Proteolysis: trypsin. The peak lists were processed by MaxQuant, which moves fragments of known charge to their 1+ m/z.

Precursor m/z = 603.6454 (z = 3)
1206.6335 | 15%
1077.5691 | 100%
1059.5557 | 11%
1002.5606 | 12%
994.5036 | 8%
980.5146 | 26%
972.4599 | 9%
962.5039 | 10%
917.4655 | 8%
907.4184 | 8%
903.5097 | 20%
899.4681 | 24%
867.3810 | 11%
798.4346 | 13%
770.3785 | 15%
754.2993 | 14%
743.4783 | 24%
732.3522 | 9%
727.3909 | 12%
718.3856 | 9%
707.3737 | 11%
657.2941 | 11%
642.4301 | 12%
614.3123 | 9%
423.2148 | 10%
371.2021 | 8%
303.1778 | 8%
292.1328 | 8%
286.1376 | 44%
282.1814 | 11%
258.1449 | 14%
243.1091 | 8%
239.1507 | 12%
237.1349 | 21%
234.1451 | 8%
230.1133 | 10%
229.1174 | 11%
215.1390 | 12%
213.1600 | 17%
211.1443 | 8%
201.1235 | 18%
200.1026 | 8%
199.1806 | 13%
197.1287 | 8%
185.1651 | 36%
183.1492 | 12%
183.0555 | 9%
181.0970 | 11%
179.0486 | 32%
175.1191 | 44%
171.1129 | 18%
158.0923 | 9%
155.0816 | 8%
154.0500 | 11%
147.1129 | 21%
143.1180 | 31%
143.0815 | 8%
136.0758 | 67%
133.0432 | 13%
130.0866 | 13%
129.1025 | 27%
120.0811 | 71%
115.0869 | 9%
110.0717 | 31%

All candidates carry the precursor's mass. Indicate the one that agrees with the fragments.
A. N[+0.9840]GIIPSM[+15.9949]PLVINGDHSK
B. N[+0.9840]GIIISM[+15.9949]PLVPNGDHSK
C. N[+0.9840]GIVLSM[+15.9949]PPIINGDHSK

Which one? C, N[+0.9840]GIVLSM[+15.9949]PPIINGDHSK. Matching the b and y ions to the spectrum gives 6 for A, 5 for B and 9 for C.

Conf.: 0.95
Peak identities: {"y_1": 147.1129, "y_2": 234.1451, "y_3": 371.2021, "y_6": 657.2941, "y_7": 770.3785, "y_9": 980.5146, "y_10": 1077.5691, "b_3": 286.1376, "b_7": 732.3522, "y_1-H2O": 129.1025, "y_1-NH3": 130.0866, "y_9-H2O": 962.5039, "y_10-H2O": 1059.5557, "a_3": 258.1449, "immonium H": 110.0717}